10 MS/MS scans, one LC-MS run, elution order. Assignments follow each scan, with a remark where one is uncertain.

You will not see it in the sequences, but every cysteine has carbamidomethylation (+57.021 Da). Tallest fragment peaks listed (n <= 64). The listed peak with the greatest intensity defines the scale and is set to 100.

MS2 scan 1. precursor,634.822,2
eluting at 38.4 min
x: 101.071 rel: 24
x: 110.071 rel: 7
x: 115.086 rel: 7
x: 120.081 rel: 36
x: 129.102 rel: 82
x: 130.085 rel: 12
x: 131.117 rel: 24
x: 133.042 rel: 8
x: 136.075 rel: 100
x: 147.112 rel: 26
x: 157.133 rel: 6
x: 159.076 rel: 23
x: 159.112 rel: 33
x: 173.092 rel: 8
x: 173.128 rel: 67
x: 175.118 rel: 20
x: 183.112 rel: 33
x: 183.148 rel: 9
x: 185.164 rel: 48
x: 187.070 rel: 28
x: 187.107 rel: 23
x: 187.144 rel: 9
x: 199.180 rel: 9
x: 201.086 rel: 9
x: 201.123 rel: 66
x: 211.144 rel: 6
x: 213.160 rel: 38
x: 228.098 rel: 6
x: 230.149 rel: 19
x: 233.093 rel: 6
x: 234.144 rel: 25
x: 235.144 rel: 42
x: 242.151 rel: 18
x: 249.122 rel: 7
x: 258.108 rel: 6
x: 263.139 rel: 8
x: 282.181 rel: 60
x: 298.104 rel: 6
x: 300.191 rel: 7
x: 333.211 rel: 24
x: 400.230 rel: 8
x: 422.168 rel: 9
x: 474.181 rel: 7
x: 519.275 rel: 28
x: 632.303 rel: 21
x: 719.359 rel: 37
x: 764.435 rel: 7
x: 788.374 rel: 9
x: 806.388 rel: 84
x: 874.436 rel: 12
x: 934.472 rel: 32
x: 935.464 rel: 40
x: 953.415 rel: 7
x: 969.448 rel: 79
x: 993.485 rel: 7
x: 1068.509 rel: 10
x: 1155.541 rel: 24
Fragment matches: 129.10 = y1-H2O, 130.09 = y1-NH3, 136.08 = imm. Y, 147.11 = y1, 159.08 = int SA, 159.11 = int SV-CO, 173.09 = int AE-CO, 173.13 = a2, 183.11 = b2-H2O, 187.07 = int EG, 187.11 = int SV, 201.09 = int AE, 201.12 = b2, 234.14 = y2, 235.14 = int VY-CO, 258.11 = int AEG, 263.14 = int VY, 282.18 = b3-H2O, 300.19 = b3, 333.21 = y3, 519.28 = y5, 719.36 = y7, 788.37 = y8-H2O, 806.39 = y8, 969.45 = y9, 1068.51 = y10, 1155.54 = y11
Suggested sequence: ISVYSAEGEVSK (99%)
Elemental formula: C55H89N13O21
Protein's organism: Phaeocystis antarctica

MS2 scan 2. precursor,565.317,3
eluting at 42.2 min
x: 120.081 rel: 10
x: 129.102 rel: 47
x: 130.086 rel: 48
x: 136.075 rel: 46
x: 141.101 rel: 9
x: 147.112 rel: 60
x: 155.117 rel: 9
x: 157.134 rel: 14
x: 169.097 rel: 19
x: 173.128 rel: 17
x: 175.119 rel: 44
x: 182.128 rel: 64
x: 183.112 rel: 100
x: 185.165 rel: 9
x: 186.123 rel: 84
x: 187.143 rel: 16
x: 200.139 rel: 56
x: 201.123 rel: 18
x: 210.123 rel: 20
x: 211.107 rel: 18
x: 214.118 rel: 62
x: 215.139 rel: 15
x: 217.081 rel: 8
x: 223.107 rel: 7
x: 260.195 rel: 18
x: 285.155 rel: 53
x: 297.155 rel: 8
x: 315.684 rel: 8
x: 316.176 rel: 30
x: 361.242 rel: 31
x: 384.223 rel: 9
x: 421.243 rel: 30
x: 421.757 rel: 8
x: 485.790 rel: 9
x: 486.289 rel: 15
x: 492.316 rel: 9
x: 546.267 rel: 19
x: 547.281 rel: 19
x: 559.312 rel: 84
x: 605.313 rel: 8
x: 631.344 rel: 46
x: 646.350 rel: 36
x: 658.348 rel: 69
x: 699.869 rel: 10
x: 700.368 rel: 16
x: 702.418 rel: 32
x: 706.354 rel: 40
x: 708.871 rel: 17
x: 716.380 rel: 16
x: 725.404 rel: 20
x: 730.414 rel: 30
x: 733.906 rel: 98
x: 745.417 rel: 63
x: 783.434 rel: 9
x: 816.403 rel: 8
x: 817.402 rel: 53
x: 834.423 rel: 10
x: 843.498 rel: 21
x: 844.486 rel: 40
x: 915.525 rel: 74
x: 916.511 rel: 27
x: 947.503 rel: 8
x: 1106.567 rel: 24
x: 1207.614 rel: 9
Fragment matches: 129.10 = y1-H2O, 130.09 = y1-NH3, 136.08 = imm. Y, 147.11 = y1, 187.14 = int TI-CO, 200.14 = a2, 210.12 = b2-H2O, 211.11 = b2-NH3, 215.14 = int TI, 217.08 = int DT, 260.20 = y2, 297.16 = b3-H2O, 315.68 = b5-H2O++, 316.18 = b5-NH3++, 361.24 = y3, 421.24 = int SYK[Trimethyl], 421.76 = b7-H2O++, 485.79 = b8-H2O++, 559.31 = prec-H2O+++, 605.31 = y5, 631.34 = b5-NH3, 658.35 = b11-H2O++, 706.35 = y6, 708.87 = b12-H2O++, 725.40 = y12-NH3++, 730.41 = b6-NH3, 733.91 = y12++, 783.43 = y13++, 816.40 = y7-H2O, 817.40 = y7-NH3, 834.42 = y7, 843.50 = b7-NH3, 947.50 = y8
Suggested sequence: QVSYK[Trimethyl]VIQTEDTIK (85%) / something unlisted (15%)
Elemental formula: C76H128N18O25
Protein's organism: Phaeocystis antarctica

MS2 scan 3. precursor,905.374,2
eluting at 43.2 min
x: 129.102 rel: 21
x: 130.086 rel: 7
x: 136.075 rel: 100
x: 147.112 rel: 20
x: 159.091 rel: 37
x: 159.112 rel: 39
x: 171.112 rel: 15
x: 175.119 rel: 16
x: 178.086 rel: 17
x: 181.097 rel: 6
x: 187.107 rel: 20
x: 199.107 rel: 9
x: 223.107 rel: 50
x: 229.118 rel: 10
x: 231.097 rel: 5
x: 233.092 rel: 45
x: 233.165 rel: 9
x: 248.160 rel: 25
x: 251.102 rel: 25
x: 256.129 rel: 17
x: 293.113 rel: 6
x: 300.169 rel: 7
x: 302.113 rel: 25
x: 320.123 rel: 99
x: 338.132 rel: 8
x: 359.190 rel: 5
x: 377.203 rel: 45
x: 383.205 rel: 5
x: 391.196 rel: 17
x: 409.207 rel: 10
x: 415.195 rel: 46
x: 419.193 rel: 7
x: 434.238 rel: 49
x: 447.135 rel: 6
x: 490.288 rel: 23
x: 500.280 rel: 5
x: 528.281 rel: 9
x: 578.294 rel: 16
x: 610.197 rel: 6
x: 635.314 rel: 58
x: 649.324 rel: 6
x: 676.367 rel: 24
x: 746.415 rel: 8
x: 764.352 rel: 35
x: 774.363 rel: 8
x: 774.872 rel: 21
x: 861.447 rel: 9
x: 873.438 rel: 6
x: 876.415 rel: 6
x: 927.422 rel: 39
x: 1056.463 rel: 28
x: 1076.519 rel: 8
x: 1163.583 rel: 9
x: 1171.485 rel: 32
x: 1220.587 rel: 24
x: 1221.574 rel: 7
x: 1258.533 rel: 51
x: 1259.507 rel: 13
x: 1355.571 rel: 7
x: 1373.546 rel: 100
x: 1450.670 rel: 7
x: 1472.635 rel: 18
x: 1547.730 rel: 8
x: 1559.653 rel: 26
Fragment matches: 129.10 = y1-H2O, 130.09 = y1-NH3, 136.08 = imm. Y, 147.11 = y1, 159.09 = imm. W, 159.11 = int SV-CO, 187.11 = int SV, 223.11 = a2, 233.09 = b2-H2O, 248.16 = y2, 251.10 = b2, 293.11 = int EY, 320.12 = b3-H2O, 338.13 = b3, 419.19 = b4-H2O, 447.14 = int DSDE, 578.29 = y4, 635.31 = y5, 764.35 = y6, 927.42 = y7, 1056.46 = y8, 1171.49 = y9, 1258.53 = y10, 1373.55 = y11, 1472.64 = y12, 1559.65 = y13
Suggested sequence: YSSVDSDEYEGQW[Oxidation]TK (35%) / something unlisted (65%)

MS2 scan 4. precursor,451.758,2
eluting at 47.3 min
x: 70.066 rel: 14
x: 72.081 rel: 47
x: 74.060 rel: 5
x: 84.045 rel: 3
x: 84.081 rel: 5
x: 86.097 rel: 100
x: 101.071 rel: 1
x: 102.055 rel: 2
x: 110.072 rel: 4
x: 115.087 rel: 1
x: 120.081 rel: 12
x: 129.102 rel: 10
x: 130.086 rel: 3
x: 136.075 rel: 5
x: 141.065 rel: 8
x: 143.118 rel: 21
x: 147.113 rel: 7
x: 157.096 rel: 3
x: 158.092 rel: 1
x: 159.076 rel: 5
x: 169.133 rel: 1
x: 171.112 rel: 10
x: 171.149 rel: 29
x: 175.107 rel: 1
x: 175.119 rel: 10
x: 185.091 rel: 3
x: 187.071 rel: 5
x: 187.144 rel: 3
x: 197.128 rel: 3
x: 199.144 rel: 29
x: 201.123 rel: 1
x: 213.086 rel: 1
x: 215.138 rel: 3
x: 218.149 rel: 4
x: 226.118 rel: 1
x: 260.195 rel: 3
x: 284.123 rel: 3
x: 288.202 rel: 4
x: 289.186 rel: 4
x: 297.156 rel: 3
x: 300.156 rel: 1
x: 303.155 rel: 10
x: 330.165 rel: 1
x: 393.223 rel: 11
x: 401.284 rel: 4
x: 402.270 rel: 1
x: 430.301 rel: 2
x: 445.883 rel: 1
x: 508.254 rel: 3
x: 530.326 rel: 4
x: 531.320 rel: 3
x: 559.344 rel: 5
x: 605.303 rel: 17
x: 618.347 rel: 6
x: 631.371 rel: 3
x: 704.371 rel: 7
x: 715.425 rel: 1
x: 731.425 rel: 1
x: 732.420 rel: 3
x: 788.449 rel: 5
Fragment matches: 72.08 = imm. V, 84.05 = imm. E-H2O, 84.08 = imm. K-NH3, 86.10 = imm. L/I, 102.06 = imm. E, 129.10 = y1-H2O, 130.09 = y1-NH3, 147.11 = y1, 159.08 = a2, 187.07 = b2, 260.20 = y2, 300.16 = int EGL, 430.30 = y4, 559.34 = y5
Suggested sequence: ADGVEGLLK at M+1 (70%) / something unlisted (30%)

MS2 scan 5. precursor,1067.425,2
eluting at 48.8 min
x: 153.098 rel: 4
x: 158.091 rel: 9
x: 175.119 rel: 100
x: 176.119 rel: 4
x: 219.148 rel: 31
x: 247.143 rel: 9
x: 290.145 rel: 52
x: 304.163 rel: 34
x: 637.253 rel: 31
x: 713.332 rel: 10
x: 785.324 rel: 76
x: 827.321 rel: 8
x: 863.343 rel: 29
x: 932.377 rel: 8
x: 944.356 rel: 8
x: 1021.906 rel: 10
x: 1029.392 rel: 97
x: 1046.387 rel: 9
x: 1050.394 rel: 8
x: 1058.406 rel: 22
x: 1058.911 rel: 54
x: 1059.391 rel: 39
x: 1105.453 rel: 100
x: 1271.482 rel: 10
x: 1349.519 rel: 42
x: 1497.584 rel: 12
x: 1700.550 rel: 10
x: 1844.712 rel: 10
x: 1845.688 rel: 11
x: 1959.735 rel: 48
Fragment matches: 158.09 = y1-NH3, 175.12 = y1, 219.15 = a2, 247.14 = b2, 290.15 = y2, 304.16 = b3, 637.25 = y5, 785.32 = b7, 863.34 = y7, 944.36 = y16++, 1029.39 = b9, 1058.41 = prec-H2O++, 1058.91 = prec-NH3++, 1105.45 = y9, 1271.48 = b11, 1349.52 = y11, 1497.58 = b13, 1700.55 = y14-NH3, 1844.71 = b16, 1959.74 = b17
Suggested sequence: FVGLACDEDNQPEMSEDR with a sodium ion in place of a proton (+21.982 Da) (unlocalised) (40%) / something unlisted (60%)

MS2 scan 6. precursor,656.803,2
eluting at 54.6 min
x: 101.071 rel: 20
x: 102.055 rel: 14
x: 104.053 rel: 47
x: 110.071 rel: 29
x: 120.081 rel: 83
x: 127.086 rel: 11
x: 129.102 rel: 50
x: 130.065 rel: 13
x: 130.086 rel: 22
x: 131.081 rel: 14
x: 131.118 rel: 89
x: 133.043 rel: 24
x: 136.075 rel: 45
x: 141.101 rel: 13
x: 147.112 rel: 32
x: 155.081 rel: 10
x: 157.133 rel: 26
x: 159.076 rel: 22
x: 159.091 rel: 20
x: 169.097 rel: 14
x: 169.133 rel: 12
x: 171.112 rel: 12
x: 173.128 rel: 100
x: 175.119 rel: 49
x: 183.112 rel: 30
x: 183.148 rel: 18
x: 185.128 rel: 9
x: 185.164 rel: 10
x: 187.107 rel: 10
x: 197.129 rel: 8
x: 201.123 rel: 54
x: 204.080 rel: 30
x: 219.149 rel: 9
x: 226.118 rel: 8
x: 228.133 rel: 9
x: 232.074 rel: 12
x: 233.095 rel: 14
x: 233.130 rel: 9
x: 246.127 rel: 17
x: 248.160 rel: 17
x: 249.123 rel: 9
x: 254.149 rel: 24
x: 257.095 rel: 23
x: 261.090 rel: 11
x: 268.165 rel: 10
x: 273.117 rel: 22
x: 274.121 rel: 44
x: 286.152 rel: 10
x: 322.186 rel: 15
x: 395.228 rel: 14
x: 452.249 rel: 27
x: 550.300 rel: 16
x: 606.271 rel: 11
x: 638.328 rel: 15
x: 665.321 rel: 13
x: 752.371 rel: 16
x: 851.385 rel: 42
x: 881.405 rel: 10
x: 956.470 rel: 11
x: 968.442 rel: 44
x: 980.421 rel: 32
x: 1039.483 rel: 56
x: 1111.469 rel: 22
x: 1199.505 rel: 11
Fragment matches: 102.06 = imm. E, 104.05 = imm. M, 120.08 = imm. F, 173.13 = a2, 175.12 = y1, 183.11 = b2-H2O, 201.12 = b2, 322.19 = y2, 550.30 = y4, 665.32 = y5, 851.39 = y7, 980.42 = y8, 1111.47 = y9
Suggested sequence: SLMEGEDVEFR at M+1 (99%)
Elemental formula: C55H86N14O21S
Protein's organism: Phaeocystis antarctica

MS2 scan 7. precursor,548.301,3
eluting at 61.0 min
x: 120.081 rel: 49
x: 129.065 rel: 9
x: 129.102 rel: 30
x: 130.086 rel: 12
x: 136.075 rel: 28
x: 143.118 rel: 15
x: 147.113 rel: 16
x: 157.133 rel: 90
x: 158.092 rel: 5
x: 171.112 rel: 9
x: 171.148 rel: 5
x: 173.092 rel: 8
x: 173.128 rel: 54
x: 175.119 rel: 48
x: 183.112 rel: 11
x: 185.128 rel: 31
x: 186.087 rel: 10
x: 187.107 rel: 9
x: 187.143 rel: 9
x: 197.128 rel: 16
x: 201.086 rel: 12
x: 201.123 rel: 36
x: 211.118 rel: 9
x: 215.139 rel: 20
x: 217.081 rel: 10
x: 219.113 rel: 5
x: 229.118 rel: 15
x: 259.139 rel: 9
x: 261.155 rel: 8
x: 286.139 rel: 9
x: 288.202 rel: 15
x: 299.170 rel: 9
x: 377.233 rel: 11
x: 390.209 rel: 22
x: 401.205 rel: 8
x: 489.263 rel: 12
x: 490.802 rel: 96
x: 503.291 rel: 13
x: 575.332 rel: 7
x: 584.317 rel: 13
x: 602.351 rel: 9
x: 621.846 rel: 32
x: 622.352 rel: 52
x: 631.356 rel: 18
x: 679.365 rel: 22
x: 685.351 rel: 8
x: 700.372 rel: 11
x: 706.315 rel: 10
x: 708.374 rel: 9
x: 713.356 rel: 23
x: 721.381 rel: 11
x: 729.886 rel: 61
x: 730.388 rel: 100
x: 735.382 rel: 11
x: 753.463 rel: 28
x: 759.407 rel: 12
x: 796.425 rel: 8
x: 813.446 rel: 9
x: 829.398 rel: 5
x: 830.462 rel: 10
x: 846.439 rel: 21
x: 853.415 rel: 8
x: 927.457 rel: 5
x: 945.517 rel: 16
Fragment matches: 129.10 = y1-H2O, 130.09 = y1-NH3, 147.11 = y1, 261.16 = y2, 489.26 = y4, 584.32 = b5, 602.35 = y5, 713.36 = b6, 830.46 = y7, 927.46 = b8
Suggested sequence: RLEGQEVDLIDLNK at M+1 (90%)
Elemental formula: C70H120N20O25
Protein's organism: Phaeocystis antarctica

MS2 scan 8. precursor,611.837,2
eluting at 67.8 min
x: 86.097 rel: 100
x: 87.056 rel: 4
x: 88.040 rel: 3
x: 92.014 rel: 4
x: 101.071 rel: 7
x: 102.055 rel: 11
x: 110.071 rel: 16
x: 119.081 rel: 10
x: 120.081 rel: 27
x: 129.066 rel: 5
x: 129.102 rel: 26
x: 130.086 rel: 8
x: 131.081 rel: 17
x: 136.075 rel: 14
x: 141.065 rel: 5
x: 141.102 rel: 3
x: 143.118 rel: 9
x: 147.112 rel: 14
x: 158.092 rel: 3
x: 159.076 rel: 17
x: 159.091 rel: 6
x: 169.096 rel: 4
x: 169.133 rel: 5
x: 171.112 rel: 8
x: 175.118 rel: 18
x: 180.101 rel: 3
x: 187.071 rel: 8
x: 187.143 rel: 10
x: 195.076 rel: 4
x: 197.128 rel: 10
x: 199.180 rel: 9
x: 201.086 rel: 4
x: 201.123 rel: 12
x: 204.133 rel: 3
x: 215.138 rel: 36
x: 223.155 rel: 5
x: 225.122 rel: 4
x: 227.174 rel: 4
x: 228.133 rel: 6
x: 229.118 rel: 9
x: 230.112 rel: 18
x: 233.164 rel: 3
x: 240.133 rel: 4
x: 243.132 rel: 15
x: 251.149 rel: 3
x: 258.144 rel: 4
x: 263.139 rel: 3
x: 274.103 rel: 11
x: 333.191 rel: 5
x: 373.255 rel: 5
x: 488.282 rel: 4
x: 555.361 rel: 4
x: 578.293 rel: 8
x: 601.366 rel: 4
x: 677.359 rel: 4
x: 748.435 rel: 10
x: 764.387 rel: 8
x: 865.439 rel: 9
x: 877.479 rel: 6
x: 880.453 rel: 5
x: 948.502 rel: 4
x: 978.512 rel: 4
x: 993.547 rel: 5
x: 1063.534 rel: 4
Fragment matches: 86.10 = imm. L/I, 102.06 = a1, 129.10 = y1-H2O, 130.09 = y1-NH3, 147.11 = y1, 159.09 = imm. W, 215.14 = a2, 225.12 = b2-H2O, 240.13 = int VTG-H2O, 243.13 = b2, 258.14 = int VTG, 333.19 = y2, 578.29 = y5, 677.36 = y6, 764.39 = y7, 865.44 = y8, 978.51 = y9
Suggested sequence: ELLTSVTGSWK at M+2 (90%)
Elemental formula: C55H89N13O18
Protein's organism: Phaeocystis antarctica

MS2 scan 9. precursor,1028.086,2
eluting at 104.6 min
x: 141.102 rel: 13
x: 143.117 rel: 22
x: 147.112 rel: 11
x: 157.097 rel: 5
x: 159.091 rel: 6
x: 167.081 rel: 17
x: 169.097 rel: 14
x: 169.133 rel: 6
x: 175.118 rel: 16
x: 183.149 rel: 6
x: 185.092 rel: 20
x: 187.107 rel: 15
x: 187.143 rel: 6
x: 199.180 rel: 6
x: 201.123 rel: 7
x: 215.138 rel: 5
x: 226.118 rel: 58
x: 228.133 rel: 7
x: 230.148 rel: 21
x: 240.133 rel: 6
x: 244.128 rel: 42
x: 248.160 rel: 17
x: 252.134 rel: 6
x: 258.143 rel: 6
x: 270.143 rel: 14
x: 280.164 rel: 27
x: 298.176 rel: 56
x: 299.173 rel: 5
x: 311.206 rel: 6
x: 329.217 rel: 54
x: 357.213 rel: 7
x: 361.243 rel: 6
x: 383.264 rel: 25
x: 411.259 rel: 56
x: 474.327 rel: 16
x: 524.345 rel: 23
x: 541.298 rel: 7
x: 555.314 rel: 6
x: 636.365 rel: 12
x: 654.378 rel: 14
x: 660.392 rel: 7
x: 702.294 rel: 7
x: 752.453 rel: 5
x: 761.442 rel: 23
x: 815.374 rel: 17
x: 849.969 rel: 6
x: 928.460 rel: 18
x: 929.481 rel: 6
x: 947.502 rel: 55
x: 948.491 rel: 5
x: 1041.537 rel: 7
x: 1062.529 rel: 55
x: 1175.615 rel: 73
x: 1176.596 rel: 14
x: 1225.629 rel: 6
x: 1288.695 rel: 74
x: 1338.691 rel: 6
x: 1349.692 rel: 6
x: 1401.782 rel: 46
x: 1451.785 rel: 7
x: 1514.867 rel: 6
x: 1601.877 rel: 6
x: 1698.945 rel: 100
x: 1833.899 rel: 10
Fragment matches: none made
Suggested sequence: none found

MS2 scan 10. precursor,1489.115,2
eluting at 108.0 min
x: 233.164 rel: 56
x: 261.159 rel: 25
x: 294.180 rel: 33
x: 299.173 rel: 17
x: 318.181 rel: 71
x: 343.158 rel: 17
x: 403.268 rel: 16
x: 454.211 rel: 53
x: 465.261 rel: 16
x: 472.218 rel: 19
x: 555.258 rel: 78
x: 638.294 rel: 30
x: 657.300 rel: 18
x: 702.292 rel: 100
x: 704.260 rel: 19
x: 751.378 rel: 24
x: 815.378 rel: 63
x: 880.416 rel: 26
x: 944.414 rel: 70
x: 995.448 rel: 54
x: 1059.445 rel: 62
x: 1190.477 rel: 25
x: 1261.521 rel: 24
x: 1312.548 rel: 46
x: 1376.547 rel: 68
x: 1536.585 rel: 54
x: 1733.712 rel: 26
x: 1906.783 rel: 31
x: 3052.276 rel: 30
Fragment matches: 233.16 = a2, 261.16 = b2, 294.18 = y2, 318.18 = b3, 343.16 = int GLGD, 454.21 = y3, 555.26 = y4, 638.29 = y5-CH4SO, 702.29 = y5, 751.38 = y6-CH4SO, 815.38 = y6, 880.42 = y7-CH4SO, 944.41 = y7, 995.45 = y8-CH4SO, 1059.45 = y8, 1190.48 = y9, 1261.52 = y10, 1312.55 = y11-CH4SO, 1376.55 = y11, 1536.59 = y12
Suggested sequence: IFGLGDQGGYGDNFCDAMDELM[Oxidation]TCFK (99%)
Elemental formula: C127H185N31O44S4
Protein's organism: Phaeocystis antarctica

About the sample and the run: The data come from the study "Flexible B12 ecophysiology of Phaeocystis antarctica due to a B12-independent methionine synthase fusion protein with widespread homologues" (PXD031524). The biological material was derived from Phaeocystis antarctica. The study examines how the Antarctic haptophyte Phaeocystis antarctica responds to a matrix of iron and vitamin B12 conditions, testing whether it requires B12. Cultures were analysed by label-free shotgun proteomics with proteogenomics, which detected a B12-independent methionine synthase fusion protein (MetE-fusion). Tryptic digests of culture proteins; trap and C18 reverse-phase nano-LC (140 min gradient) on a Q Exactive Orbitrap, data-dependent top-10 MS2, label-free. For digestion, trypsin was used. Acquisition was done on Q Exactive.